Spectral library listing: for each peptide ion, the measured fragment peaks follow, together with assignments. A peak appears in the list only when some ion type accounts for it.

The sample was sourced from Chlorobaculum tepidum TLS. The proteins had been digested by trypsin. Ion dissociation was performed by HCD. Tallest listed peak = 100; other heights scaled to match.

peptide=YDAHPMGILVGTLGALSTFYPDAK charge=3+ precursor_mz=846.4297
[213.09]=9.6 PD internal,
[218.15]=37.6 y2,
[242.15]=5.8 LGA internal,
[254.15]=8.6 GTL-H2O internal,
[272.16]=6.8 GTL internal,
[284.12]=14.2 PDA internal,
[333.18]=9.2 y3,
[412.22]=10.1 y4-H2O,
[430.23]=100.0 y4,
[459.20]=10.9 a4,
[487.19]=18.7 b4,
[499.74]=10.4 b9++,
[549.28]=11.0 b10++,
[593.29]=28.1 y5,
[619.31]=9.7 b12-H2O++,
[628.31]=5.8 b12++,
[704.36]=6.0 b14-H2O++,
[740.36]=20.3 y6,
[772.31]=9.1 b7,
[841.41]=16.4 y7,
[857.40]=12.8 a8,
[885.39]=42.6 b8,
[928.44]=41.7 y8,
[970.48]=7.7 a9,
[998.48]=51.6 b9,
[1041.53]=17.5 y9,
[1097.54]=25.4 b10,
[1154.57]=12.1 b11,
[1169.58]=31.1 y11,
[1237.61]=26.1 b12-H2O,
[1255.61]=12.3 b12
ID confidence: secure, 99%